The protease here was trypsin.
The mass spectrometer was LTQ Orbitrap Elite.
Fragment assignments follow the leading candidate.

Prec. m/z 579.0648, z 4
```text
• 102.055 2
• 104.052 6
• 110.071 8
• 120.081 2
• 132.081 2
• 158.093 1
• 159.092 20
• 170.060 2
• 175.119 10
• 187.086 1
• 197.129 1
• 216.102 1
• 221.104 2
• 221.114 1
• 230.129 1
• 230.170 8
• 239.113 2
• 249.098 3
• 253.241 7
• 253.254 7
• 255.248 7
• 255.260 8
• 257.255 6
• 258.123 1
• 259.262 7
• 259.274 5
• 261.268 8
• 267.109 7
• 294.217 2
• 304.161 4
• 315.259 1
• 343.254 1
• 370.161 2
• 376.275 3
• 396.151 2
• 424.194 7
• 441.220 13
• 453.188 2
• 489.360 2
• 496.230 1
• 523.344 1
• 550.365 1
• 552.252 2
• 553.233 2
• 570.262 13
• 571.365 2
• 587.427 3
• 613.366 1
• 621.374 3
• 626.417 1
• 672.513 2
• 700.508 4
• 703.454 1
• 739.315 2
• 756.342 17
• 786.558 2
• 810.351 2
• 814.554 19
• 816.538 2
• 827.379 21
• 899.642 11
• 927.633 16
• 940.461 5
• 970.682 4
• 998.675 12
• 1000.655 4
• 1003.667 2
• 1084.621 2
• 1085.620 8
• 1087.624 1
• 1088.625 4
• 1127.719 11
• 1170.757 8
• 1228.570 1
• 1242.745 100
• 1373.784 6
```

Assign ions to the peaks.
175.119 y1
304.161 y2
441.220 y3
221.114 y3^2+
570.262 y4
756.342 y5
827.379 y6
940.461 y7
587.427 b1
294.217 b1^2+
700.508 b2
814.554 b3
927.633 b4
998.675 b5
1127.719 b6
1242.745 b7
1373.784 b8
158.093 y1-NH3
424.194 y3-NH3
552.252 y4-H2O
553.233 y4-NH3
739.315 y5-NH3
370.161 y5-NH3^2+
810.351 y6-NH3
613.366 b7-NH3^2+
672.513 a2
786.558 a3
899.642 a4
970.682 a5
230.129 int. AW-CO
239.113 int. EH-CO
249.098 int. EH-H2O
258.123 int. AW
267.109 int. EH
396.151 int. EHE
453.188 int. WEH
102.055 imm(E)
104.052 imm(M)
110.071 imm(H)
159.092 imm(W)
230.170 cleaved tag

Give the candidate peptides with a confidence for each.
[TMT6plex]-K[TMT6plex]INLAEDMLAWEHER
How sure: 99%

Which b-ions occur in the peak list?
b1, b2, b3, b4, b5, b6, b7 and b8.

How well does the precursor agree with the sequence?
theoretical_mz=579.0661; error=-2.2 ppm.

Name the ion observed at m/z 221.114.
m/z 221.114 represents y3^2+, namely the last 3 residues (HER), charge 2+.

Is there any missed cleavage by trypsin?
1: after K1.